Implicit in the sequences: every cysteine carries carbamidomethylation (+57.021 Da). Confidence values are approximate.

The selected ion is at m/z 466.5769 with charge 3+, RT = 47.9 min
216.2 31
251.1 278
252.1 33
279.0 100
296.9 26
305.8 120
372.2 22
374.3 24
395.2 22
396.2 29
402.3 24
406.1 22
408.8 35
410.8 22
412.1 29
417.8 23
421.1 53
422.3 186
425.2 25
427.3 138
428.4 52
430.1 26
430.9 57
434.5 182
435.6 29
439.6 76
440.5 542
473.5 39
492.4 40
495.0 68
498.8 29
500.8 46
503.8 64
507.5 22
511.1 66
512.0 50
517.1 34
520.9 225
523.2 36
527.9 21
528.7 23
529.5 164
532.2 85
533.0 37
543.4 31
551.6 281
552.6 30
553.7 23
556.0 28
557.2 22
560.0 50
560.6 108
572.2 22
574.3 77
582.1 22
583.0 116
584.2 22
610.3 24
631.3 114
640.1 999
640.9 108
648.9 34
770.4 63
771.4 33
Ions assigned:
m/z 251.1: a2
m/z 279.0: b2
m/z 305.8: y6-H2O 2+
m/z 532.2: b9 2+
m/z 560.6: y10 2+
m/z 583.0: b10 2+
m/z 631.3: b11-H2O 2+ or b11-NH3 2+
m/z 640.1: b11 2+
m/z 770.4: b6
m/z 771.4: b6 13C
Leading candidate: DYIKLHHVGTNT (firm)
PTMs: none
Molecular formula: C62H96N18O19
Intensity explained: 37%
Bond coverage: 5 of 11
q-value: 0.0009
Protein match: Dolichyl-phosphate-mannose--protein mannosyltransferase 4 (ogm4, O42933)
Location: 415-426
Species: Schizosaccharomyces pombe
Neutral mass: 1396.709 Da

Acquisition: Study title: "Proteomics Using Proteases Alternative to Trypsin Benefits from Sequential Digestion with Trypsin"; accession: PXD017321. Sample from Schizosaccharomyces pombe OY26. Conditions of this sample: strain: oy26; material: whole cell lysate; extract: in-gel digest with AspN. Protease: Asp-N. MS instrument: LTQ Orbitrap Elite | fragmentation: CID. Low-resolution MS/MS; allow 0.5 m/z on fragment masses.